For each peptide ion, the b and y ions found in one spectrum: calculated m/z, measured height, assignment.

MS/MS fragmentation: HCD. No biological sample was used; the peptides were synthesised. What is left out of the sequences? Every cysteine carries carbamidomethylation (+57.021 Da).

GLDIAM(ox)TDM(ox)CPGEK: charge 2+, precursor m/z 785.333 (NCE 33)
147.113 20 y1
171.113 27 b2
276.155 7 y2
286.140 100 b3
333.177 8 y3
399.224 8 b4
430.230 60 y4
470.261 5 b5
550.706 4 y9^2+
586.225 3 y10^2+
590.260 15 y5
737.296 16 y6
852.323 14 y7
953.370 29 y8
1100.406 22 y9
1171.443 30 y10
1284.527 3 y11

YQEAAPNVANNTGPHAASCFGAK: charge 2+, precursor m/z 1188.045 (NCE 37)
147.113 7 y1
218.150 8 y2
275.171 19 y3
292.129 100 b2
421.172 47 b3
422.240 12 y4
492.209 22 b4
551.759 6 y11^2+
563.246 9 b5
582.270 21 y5
669.302 23 y6
740.340 33 y7
801.378 5 y16^2+
811.377 34 y8
906.926 10 y18^2+
948.436 9 y9
1045.488 34 y10
1102.510 31 y11
1203.557 17 y12
1317.600 12 y13
1431.643 15 y14
1502.681 17 y15
1812.845 17 y18

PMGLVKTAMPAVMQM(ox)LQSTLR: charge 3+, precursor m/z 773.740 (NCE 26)
175.119 37 y1
229.101 6 b2
288.203 8 y2
389.251 28 y3
399.206 11 b4
432.734 8 y7^2+
476.283 91 y4
496.763 14 y8^2+
498.274 28 b5
549.296 46 b11^2+
562.284 58 y9^2+
598.830 100 b12^2+
604.341 65 y5
611.818 9 y10^2+
664.350 14 b13^2+
695.863 57 y12^2+
717.425 82 y6
728.380 38 b14^2+
798.454 12 b8
801.897 45 b15^2+
858.439 9 b16^2+
864.461 78 y7
922.469 38 b17^2+
929.495 68 b9
992.519 71 y8
1046.060 31 y19^2+
1097.585 46 b11
1123.560 66 y9
1196.653 43 b12
1222.628 12 y10

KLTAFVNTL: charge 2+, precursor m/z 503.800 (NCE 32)
132.102 100 y1
233.150 99 y2
242.186 13 b2
343.234 18 b3
347.193 10 y3
414.271 19 b4
438.253 23 b8^2+
561.340 100 b5
660.408 81 b6
774.451 60 b7
875.499 27 b8

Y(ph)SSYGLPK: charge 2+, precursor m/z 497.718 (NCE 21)
147.113 5 y1
244.166 100 y2
331.069 25 b2
357.250 5 y3
414.271 26 y4
418.101 8 b3
577.334 21 y5
581.164 2 b4
638.186 6 b5
664.366 62 y6
751.270 29 b6
751.398 15 y7
848.323 2 b7

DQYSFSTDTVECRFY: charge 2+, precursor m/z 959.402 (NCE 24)
244.093 100 b2
329.150 7 y2
407.156 41 b3
485.251 16 y3
494.188 25 b4
641.257 7 b5
645.281 35 y4
712.811 4 y11^2+
728.289 9 b6
756.327 4 y12^2+
774.324 60 y5
795.330 5 b13^2+
829.336 4 b7
837.859 22 y13^2+
868.865 6 b14^2+
873.392 19 y6
901.888 1 y14^2+
944.363 4 b8
974.440 24 y7
1045.411 5 b9
1089.467 28 y8
1144.479 4 b10
1190.515 33 y9
1273.522 2 b11
1277.547 67 y10
1424.615 29 y11
1511.647 34 y12
1589.654 3 b13
1674.710 12 y13

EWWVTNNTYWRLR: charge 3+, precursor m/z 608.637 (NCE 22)
316.129 8 b2
502.208 3 b3
504.772 2 y7^2+
561.794 14 y8^2+
612.318 100 y9^2+
661.852 63 y10^2+
754.891 67 y11^2+

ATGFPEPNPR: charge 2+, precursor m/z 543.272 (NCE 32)
173.092 12 b2
230.114 4 b3
272.172 3 y2
355.185 22 y6^2+
377.182 3 b4
428.719 3 y7^2+
483.267 35 y4
612.310 4 y5
709.363 100 y6
856.431 2 y7
913.453 12 y8

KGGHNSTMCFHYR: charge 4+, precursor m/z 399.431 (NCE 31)
175.119 58 y1
186.124 3 b2
190.606 8 b4^2+
238.124 33 y3^2+
243.145 2 b3
247.627 5 b5^2+
291.143 3 b6^2+
311.658 10 y4^2+
338.182 86 y2
341.667 6 b7^2+
380.204 25 b4
391.674 42 y5^2+
407.187 3 b8^2+
451.526 23 y10^3+
457.194 35 y6^2+
470.533 3 y11^3+
475.241 100 y3
487.203 3 b9^2+
489.540 21 y12^3+
507.718 15 y7^2+
551.234 9 y8^2+
608.255 9 y9^2+
622.310 77 y4
682.327 4 b7
782.340 78 y5
913.381 27 y6
1014.428 6 y7

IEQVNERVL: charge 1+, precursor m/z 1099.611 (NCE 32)
243.134 8 b2
371.193 48 b3
387.271 52 y3
470.261 13 b4
516.314 10 y4
584.304 8 b5
630.357 6 y5
713.346 15 b6
729.425 8 y6
857.484 97 y7
869.448 66 b7
968.516 23 b8
986.527 100 y8